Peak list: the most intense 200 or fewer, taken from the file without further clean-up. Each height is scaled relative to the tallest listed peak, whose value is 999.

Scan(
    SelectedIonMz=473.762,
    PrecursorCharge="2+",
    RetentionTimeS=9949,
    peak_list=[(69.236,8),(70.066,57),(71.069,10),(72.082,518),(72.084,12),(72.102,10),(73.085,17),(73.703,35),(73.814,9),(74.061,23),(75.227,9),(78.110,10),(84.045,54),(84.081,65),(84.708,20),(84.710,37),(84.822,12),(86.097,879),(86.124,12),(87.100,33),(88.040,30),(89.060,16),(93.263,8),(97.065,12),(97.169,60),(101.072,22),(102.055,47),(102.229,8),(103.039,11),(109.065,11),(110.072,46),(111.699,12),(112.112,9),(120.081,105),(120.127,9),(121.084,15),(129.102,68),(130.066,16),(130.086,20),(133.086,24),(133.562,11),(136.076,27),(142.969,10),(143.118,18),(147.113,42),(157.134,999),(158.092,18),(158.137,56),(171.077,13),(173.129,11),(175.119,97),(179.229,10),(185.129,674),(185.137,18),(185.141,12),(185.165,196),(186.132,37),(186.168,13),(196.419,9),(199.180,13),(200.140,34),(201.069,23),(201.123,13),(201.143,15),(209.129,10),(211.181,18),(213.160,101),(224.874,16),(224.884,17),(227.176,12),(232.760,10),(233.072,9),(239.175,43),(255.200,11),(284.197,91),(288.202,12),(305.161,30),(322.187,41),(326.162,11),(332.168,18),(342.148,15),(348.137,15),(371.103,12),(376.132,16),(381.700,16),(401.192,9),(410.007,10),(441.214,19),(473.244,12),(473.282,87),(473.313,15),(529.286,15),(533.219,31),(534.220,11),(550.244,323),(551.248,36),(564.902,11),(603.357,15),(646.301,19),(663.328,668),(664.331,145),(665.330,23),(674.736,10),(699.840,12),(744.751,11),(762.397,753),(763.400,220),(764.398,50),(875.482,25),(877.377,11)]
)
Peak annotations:
175.119	y1
322.187	y2
550.244	y3
663.328	y4
332.168	y4(2+)
762.397	y5
381.700	y5(2+)
875.482	y6
185.129	b2
284.197	b3
158.092	y1-NH3
305.161	y2-NH3
533.219	y3-NH3
646.301	y4-NH3
157.134	a2
185.165	LV-CO internal
213.160	LV internal
342.148	LC(nem) internal
348.137	C(nem)F-CO internal
376.132	C(nem)F internal
441.214	VLC(nem) internal
72.082	imm V
86.097	imm L/I
120.081	imm F
73.085	imm V isotope
87.100	imm L/I isotope
121.084	imm F isotope
158.137	a2 isotope
186.168	LV-CO internal isotope
534.220	y3-NH3 isotope
551.248	y3 isotope
664.331	y4 isotope
665.330	y4 2nd isotope
763.400	y5 isotope
764.398	y5 2nd isotope
Candidate: ALVLC(nem)FR
Reliability: very strong, 99%
Molecular formula: C44H71N11O10S
Intensity explained: 80%
Cleavages seen: 6 of 6
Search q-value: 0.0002
Protein match: Protein MON2 homolog (mon2, Q9VLT1)
Order not shown by the fragments: none

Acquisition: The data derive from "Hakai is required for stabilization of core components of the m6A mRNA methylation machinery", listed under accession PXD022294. Organism: Drosophila melanogaster. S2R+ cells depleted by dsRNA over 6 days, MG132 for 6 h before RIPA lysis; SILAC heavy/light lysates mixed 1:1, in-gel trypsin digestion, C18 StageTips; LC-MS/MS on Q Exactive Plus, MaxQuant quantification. Sample details: strain: S2R+; material: cells; genotype: control knockdown (lacZ dsRNA). The digestion used trypsin. Instrument and fragmentation method: Q Exactive Plus, HCD.